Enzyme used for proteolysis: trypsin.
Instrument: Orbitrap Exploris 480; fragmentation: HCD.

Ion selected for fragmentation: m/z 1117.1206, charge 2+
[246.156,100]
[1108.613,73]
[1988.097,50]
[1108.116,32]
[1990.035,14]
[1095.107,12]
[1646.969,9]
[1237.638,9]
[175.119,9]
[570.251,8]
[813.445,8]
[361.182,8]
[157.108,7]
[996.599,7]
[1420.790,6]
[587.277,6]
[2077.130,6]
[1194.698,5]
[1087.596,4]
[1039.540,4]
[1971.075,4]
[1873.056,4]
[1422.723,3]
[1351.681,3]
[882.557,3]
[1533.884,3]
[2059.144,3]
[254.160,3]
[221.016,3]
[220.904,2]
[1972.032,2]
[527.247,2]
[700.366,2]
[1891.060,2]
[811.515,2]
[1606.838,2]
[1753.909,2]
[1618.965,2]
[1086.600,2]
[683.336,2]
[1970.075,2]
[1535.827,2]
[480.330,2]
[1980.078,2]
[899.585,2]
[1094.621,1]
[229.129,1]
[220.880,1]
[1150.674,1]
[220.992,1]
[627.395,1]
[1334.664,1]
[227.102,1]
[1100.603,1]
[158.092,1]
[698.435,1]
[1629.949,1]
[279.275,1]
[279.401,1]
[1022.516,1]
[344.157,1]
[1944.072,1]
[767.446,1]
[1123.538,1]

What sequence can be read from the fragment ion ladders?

For the precursor at m/z 1117.1206 in charge state 2+, the neutral mass is 2232.227 Da.

Here is the y series, read from the C-terminus and starting from water plus a proton (19.018):
y1 175.119: +156.101 = R
y2 246.156: +71.037 = A
y3 361.182: +115.026 = D
y5 587.277: +226.095 = a gap that could be E + P
y6 700.366: +113.089 = L/I
y7 813.445: +113.079 = L/I
y9 1039.540: +226.095 = a gap that could be E + P
y11 1237.638: +198.098 = a gap that could be P + T
y12 1351.681: +114.043 = N
y13 1422.723: +71.042 = A
y15 1606.838: +184.115 = a gap that could be A + L/I
y16 1753.909: +147.071 = F
y18 1980.078: +226.169 = a gap consistent with L/I + L/I
y19 2077.130: +97.052 = P
What remains between the final y ion and the whole peptide (MH+)? 156.10 = R

With a proton (1.007) as the starting point, the b ladder from the N-terminus reads:
b2 254.160: +253.153 = a gap that could be P + R
b4 480.330: +226.170 = a gap consistent with L/I + L/I
b5 627.395: +147.065 = F
b6 698.435: +71.040 = A
b7 811.515: +113.080 = L/I
b8 882.557: +71.042 = A
b9 996.599: +114.042 = N
b11 1194.698: +198.099 = a gap that could be P + T
b13 1420.790: +226.092 = a gap that could be E + P
b14 1533.884: +113.094 = L/I
b15 1646.969: +113.085 = L/I
b17 1873.056: +226.087 = a gap that could be E + P
b18 1988.097: +115.041 = D
Whole peptide (MH+, less water) minus the last b ion: 227.13 = a gap that could be A + R, or L/I + N, or Q + V

Putting the steps together: RP[226.170 Da]FALAN[198.099 Da][226.092 Da]LL[226.087 Da]DAR. This is not a full sequence. Read L as L or I.

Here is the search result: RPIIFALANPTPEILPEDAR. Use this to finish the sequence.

226.170: II, 226.168 by calculation
198.099: PT, 198.100 by calculation
226.092: PE, 226.095 by calculation
226.087: PE, 226.095 by calculation
Peptide mass: 2232.227 Da (calculated).

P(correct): 99%
Fragment matches:
* 175.119 = y1
* 246.156 = y2
* 361.182 = y3
* 587.277 = y5
* 700.366 = y6
* 813.445 = y7
* 1039.540 = y9
* 1237.638 = y11
* 1351.681 = y12
* 1422.723 = y13
* 1606.838 = y15
* 1753.909 = y16
* 1980.078 = y18
* 2077.130 = y19
* 254.160 = b2
* 480.330 = b4
* 627.395 = b5
* 698.435 = b6
* 811.515 = b7
* 882.557 = b8
* 996.599 = b9
* 1194.698 = b11
* 1420.790 = b13
* 1533.884 = b14
* 767.446 = b14(2+)
* 1646.969 = b15
* 1873.056 = b17
* 1988.097 = b18
* 157.108 = y1-H2O
* 158.092 = y1-NH3
* 229.129 = y2-NH3
* 344.157 = y3-NH3
* 570.251 = y5-NH3
* 683.336 = y6-NH3
* 1022.516 = y9-NH3
* 1334.664 = y12-NH3
* 1629.949 = b15-NH3
* 1970.075 = b18-H2O
* 1971.075 = b18-NH3
* 1618.965 = a15
* 1108.116 = prec-H2O(2+)
* 1108.613 = prec-NH3(2+)
* 227.102 = internal PE